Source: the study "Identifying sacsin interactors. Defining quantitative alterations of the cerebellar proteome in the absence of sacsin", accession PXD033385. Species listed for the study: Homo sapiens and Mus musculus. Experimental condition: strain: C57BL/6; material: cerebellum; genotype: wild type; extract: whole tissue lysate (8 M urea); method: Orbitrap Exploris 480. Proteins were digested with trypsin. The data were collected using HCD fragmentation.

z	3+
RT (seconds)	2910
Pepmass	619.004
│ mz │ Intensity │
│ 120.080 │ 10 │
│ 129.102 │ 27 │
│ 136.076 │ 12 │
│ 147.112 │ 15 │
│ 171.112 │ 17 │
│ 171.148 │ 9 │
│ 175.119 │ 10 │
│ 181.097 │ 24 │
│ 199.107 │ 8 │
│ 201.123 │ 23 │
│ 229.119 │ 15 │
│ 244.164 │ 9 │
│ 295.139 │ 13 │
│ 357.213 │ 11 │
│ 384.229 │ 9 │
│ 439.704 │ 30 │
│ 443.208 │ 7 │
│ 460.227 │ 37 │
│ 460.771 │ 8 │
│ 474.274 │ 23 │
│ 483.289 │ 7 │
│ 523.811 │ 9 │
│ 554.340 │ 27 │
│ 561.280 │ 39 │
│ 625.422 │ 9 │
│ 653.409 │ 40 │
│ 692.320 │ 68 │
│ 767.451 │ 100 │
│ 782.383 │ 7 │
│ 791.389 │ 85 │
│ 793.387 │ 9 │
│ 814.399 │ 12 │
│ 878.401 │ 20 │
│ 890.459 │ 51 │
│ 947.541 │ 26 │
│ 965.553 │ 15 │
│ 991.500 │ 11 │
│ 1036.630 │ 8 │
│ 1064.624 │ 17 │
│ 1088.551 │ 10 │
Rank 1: IRVNAVNPTVVMTPMGR
Estimated confidence: 0.99
Other candidates: -
Formula: C79H139N25O22S2 | Theoretical neutral mass: 1853.9968 Da | Share of listed intensity explained: 75% | Bond coverage: 10 of 16 | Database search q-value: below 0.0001 | Protein's organism: Mus musculus | Measured neutral mass: 1853.990 Da
Assignments: 171.112 internal-AV; 175.119 y1; 181.097 internal-PT-18; 199.107 internal-PT; 201.123 internal-TV; 384.229 b7^2; 443.208 y4-17; 460.227 y4; 474.274 b9-18^2; 523.811 b10-18^2; 554.340 b5; 561.280 y5; 653.409 b6; 692.320 y6; 767.451 b7; 791.389 y7; 890.459 y8; 947.541 b9-18; 965.553 b9; 991.500 y9; 1036.630 a10; 1064.624 b10; 1088.551 y10